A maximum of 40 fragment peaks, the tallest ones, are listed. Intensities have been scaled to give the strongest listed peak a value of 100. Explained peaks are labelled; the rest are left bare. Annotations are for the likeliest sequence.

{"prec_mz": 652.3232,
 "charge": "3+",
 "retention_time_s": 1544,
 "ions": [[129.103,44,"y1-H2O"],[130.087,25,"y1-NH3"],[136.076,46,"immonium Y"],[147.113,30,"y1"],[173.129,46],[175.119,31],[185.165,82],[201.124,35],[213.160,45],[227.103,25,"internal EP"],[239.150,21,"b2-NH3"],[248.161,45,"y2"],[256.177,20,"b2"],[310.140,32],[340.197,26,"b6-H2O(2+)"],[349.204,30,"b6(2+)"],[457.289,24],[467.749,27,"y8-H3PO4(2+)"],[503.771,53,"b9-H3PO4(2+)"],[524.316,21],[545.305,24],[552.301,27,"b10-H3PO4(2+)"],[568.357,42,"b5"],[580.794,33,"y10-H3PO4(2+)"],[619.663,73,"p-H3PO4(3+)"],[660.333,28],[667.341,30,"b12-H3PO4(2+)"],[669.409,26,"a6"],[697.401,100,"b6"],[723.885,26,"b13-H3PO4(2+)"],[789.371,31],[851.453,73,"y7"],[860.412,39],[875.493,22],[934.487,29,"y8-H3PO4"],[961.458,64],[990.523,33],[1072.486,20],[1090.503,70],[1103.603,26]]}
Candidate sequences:
#1 VRSPKEPET(ph)PTELYTK | 99%
Modified residues: phosphorylation on T9; Elemental formula: C83H136N21O31P; Calculated mass: 1953.9449 Da; Explained intensity: 56%; Bond coverage: 6 of 15; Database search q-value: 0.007; From protein: Filensin (BFSP1, Q12934); Location: 452-467; Order not fixed by the main ion series: V1-R2, S3-K5, P7-T9, P10-Y14

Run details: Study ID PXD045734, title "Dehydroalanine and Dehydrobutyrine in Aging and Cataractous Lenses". The sample material stems from Homo sapiens. Recorded for this sample: material: lens fiber cells; extract: urea-soluble fraction. Proteins were proteolysed with trypsin. The instrument was Q Exactive, and the fragmentation method was HCD.